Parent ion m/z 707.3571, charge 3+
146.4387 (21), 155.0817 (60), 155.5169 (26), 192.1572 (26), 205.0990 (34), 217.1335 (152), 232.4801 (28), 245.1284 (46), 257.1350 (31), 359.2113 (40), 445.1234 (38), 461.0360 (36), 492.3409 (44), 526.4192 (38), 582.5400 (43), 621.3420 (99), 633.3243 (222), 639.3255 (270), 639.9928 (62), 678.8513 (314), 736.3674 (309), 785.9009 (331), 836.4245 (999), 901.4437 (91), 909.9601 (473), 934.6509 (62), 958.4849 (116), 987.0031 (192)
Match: FGPFTVDDRPGEQWISLR
Confidence: highly likely
Mods: none | Theoretical neutral mass: 2119.0487 Da | Matched intensity: 83% | Bond coverage: 8 of 17 | Precursor neutral mass: 2119.049 Da | Order taken from the database: R9-R18
Fragment matches:
146.4387 21 none
155.0817 60 internal GP
155.5169 26 none
192.1572 26 none
205.0990 34 b2
217.1335 152 internal PF-CO
232.4801 28 none
245.1284 46 internal PF
257.1350 31 none
359.2113 40 none
445.1234 38 none
461.0360 36 none
492.3409 44 none
526.4192 38 none
582.5400 43 none
621.3420 99 y10++
633.3243 222 none
639.3255 270 y16+++
639.9928 62 none
678.8513 314 y11++
736.3674 309 y12++
785.9009 331 y13++
836.4245 999 y14++
901.4437 91 y15-NH3++
909.9601 473 y15++
934.6509 62 none
958.4849 116 y16++
987.0031 192 y17++

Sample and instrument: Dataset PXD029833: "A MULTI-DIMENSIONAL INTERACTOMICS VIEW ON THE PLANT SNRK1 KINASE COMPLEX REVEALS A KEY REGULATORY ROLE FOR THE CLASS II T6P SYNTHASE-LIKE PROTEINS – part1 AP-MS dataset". Sample from Arabidopsis thaliana. The sample was digested using trypsin.